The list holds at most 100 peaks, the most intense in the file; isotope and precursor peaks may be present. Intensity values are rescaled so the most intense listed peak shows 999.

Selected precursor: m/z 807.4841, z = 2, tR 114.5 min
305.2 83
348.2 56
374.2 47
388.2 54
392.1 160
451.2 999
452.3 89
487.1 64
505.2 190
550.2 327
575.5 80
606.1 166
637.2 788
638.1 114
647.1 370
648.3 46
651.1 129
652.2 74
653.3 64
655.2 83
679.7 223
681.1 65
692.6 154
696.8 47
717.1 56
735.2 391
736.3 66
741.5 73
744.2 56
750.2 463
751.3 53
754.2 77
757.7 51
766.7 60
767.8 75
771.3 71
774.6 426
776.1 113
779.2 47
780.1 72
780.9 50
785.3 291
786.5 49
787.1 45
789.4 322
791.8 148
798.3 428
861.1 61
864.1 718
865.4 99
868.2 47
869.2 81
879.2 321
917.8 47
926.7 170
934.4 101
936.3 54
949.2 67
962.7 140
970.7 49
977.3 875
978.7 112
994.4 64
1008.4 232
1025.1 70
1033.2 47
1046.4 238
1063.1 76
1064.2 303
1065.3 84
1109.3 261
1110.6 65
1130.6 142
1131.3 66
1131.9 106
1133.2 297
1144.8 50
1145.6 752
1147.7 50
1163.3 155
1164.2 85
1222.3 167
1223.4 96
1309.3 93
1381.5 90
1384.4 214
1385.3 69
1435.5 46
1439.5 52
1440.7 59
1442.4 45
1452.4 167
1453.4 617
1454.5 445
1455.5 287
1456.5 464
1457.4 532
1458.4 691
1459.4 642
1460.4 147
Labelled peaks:
451.2	y1
550.2	y2
637.2	y3
750.2	y4
879.2	y5
1008.4	y6
1109.3	y7
1222.3	y8
392.1	b1
505.2	b2
606.1	b3
735.2	b4
864.1	b5
977.3	b6
1064.2	b7
1163.3	b8
487.1	b2-H2O
717.1	b4-H2O
1046.4	b7-H2O
798.3	precursor-H2O 2+
452.3	y1 M+1
638.1	y3 M+1
736.3	b4 M+1
751.3	y4 M+1
1065.3	b7 M+1
1164.2	b8 M+1
1223.4	y8 M+1
Best match: [TMTpro]-SLTEEISVK[TMTpro]
Confidence: 99%
Not ruled out: -
Chemical formula: C59[13C]14H126N12[15N]4O23 | Monoisotopic mass: 1612.9533 Da | Precursor mass error: +0.2 ppm | Explained intensity: 42% | Bond coverage: 8 of 8 | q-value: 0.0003 | Residues whose order the peaks leave open: none

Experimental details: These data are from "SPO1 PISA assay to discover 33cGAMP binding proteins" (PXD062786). The analysed material came from Bacillus phage SPO1. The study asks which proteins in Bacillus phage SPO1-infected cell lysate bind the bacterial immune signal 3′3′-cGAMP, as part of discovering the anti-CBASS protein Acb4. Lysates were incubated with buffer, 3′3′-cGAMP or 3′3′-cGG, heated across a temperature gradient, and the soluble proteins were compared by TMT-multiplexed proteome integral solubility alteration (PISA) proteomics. Sample details: material: phage-infected cell lysate; extract: soluble protein after heat treatment (PISA); multiplexed conditions: buffer control, 3′3′-cGAMP 200 µM, 3′3′-cGG 200 µM; heat gradient 48–58 °C. Cleaved with trypsin. Run on Orbitrap Eclipse, fragmented with CID. Low-resolution MS/MS; allow 0.5 m/z on fragment masses.